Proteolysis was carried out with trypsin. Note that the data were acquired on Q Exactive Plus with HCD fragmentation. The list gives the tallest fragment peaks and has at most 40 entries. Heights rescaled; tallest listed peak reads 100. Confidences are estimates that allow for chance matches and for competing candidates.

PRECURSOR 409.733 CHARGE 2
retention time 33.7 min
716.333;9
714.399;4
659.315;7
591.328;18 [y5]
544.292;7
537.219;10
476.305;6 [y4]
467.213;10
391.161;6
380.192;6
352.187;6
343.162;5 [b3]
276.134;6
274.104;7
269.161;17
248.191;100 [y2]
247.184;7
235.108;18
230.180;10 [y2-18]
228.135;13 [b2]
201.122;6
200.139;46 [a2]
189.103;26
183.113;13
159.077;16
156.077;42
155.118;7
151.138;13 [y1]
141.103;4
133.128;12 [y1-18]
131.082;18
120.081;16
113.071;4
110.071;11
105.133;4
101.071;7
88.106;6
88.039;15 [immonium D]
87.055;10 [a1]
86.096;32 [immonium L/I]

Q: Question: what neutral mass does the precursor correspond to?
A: 817.451 Da, from (m/z − 1.00728) × 2.

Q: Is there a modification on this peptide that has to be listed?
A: Yes, the peptide has a SILAC label on K7.

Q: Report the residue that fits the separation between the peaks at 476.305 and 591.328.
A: That is a gap of 115.023, so it matches aspartate (D) (residue mass 115.027).

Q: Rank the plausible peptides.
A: NLDIDPK[Label:2H(4)] (95%)

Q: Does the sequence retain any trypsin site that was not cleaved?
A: No missed sites.

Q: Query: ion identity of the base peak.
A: Assignment for m/z 248.191: y2, i.e. the last 2 residues (PK), charge 1+.